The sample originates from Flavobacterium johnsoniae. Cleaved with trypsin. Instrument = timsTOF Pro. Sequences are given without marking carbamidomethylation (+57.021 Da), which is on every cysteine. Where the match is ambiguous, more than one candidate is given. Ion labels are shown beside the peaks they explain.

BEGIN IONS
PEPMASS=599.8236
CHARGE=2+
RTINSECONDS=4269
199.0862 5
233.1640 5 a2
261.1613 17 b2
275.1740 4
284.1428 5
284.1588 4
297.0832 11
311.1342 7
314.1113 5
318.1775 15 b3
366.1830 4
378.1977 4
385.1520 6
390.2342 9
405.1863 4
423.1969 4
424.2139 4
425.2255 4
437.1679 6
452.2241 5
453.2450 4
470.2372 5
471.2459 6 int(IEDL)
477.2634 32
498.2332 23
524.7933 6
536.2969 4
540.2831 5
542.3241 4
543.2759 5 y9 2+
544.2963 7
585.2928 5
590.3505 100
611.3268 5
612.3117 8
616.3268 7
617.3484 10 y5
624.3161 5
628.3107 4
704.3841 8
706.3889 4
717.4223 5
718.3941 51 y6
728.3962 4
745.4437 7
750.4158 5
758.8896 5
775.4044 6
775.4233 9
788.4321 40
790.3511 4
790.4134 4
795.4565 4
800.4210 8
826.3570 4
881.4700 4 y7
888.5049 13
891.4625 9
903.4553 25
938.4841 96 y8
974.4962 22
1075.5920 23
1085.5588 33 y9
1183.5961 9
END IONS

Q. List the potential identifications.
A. {"LFGYTIEDLK": "very high"}